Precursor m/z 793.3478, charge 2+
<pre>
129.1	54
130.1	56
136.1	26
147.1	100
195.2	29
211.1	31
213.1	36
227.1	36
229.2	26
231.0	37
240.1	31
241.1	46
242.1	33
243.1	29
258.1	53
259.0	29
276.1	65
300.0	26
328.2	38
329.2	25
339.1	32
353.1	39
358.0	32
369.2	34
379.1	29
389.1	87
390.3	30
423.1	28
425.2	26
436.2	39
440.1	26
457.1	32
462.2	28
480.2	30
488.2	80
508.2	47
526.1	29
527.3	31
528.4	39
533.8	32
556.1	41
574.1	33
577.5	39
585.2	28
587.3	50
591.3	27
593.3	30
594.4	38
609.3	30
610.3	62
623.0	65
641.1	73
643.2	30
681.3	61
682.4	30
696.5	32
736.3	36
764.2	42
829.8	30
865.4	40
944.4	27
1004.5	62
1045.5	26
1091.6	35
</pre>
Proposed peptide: EES(+79.97)DTDLEVVLEK, 0.90; or EESDT(+79.97)DLEVVLEK, 0.05
The doubt is over which residue is modified.
Mods: phosphorylation on S3; Elemental formula: C63H105N14O31P; Intensity explained: 20%; Backbone bonds with an ion: 7 of 12; Protein: Lysine-rich nucleolar protein 1 (Knop1, Q9Z2Q2); Protein's organism: Mus musculus; Residues the ladder does not order: E1-D4, D6-E8
Ion assignments for the leading candidate:
y1: 147.1
a2: 231.0
y2: 276.1
y3: 389.1
y3 iso1: 390.3
y4: 488.2
y5: 587.3
y8: 944.4
y9: 1045.5

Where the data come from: The sample originates from Mus musculus. Tandem mass spectra were obtained on Orbitrap Fusion Lumos. Low-resolution MS/MS; allow 0.5 m/z on fragment masses.